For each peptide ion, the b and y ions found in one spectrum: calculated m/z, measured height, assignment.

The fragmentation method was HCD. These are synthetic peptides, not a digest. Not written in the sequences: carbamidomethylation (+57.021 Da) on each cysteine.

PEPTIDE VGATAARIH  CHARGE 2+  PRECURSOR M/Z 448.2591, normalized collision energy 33
156.0768 88 y1
157.0972 58 b2
228.1343 16 b3
334.6956 32 y6 2+
370.2141 15 y7 2+
398.7249 22 y8 2+
400.2191 6 b5
425.2619 8 y3
496.2990 41 y4
567.3362 74 y5
627.3573 10 b7
668.3839 73 y6
739.4210 30 y7
740.4413 16 b8
796.4424 100 y8

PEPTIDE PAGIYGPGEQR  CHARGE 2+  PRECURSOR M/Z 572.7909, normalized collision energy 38
169.0972 42 b2
175.1190 15 y1
226.1186 100 b3
293.6508 5 y5 2+
303.1775 29 y2
339.2027 13 b4
489.2416 3 y4
586.2944 25 y5
643.3158 59 y6
806.3792 93 y7
919.4632 8 y8
976.4847 55 y9
1047.5217 40 y10

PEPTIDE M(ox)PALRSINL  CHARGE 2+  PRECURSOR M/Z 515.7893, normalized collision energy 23
132.1019 32 y1
245.0954 38 b2
246.1448 50 y2
316.1326 22 b3
393.2206 12 b7 2+
429.2166 10 b4
442.2716 30 y8 2+
450.2420 100 b8 2+
585.3177 8 b5
602.3621 27 y5
715.4461 45 y6
785.4338 60 b7
786.4832 70 y7
883.5359 58 y8
899.4767 32 b8